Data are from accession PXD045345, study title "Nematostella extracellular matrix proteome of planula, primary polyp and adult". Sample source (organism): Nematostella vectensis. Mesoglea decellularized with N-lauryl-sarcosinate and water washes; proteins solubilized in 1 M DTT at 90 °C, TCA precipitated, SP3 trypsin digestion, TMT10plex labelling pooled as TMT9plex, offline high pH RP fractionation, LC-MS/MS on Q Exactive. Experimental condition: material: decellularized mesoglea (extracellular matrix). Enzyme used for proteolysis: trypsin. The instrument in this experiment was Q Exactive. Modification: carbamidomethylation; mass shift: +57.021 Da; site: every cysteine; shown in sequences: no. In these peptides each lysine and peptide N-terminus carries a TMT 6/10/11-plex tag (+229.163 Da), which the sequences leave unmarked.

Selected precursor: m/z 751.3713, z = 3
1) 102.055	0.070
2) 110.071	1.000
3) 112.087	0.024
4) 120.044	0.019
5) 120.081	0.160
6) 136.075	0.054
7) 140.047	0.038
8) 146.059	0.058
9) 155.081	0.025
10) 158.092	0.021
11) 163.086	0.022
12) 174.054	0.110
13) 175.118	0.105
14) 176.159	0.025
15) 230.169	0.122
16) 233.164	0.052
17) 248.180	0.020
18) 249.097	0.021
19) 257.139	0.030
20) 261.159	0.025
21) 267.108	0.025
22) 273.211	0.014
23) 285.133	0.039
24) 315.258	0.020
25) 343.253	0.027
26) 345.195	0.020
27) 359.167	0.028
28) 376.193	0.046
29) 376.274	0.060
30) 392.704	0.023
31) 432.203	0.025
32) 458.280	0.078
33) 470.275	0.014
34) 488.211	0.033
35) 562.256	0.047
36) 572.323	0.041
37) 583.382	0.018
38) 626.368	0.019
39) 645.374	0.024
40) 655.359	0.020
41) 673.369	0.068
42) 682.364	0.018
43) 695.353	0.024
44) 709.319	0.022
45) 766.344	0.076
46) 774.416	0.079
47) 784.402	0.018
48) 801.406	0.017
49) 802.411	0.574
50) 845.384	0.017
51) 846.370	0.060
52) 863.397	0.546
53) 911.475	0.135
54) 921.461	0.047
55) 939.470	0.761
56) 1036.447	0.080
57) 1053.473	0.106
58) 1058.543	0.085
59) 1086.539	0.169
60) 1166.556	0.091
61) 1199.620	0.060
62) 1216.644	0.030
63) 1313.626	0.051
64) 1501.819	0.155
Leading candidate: LDNTEHFLW(+3.99)PGFGENSR, probability 90%
Monoisotopic mass: 2251.0861 Da | Error: +2.7 ppm | Intensity explained: 88% | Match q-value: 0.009 | Protein: phosphoenolpyruvate carboxykinase (GTP) (NEMVEDRAFT_v1g166171, A7S417) | Protein positions: 519-535 | Taxon: Nematostella vectensis | Observed mass: 2251.092 Da | Order taken from the database: G13-E14, N15-S16
Ion assignments: 102.055 = immonium E, 110.071 = immonium H, 112.087 = immonium R-NH3, 120.081 = immonium F, 155.081 = internal PG, 158.092 = y1-NH3, 175.118 = y1, 230.169 = intact tag, 233.164 = internal FL-CO, 249.097 = internal EH-H2O, 257.139 = internal HF-CO, 261.159 = internal FL, 267.108 = internal EH, 285.133 = internal HF, 315.258 = a1, 343.253 = b1, 359.167 = y3-NH3, 376.193 = y3, 432.203 = y8++, 458.280 = b2, 488.211 = y4-NH3, 562.256 = y5, 572.323 = b3, 645.374 = a4, 655.359 = b4-H2O, 673.369 = b4, 695.353 = b9++, 709.319 = y6, 766.344 = y7, 774.416 = a5, 784.402 = b5-H2O, 802.411 = b5, 845.384 = y8-H2O, 846.370 = y8-NH3, 863.397 = y8, 911.475 = a6, 921.461 = b6-H2O, 939.470 = b6, 1036.447 = y9-NH3, 1053.473 = y9, 1058.543 = a7, 1086.539 = b7, 1166.556 = y10, 1199.620 = b8, 1313.626 = y11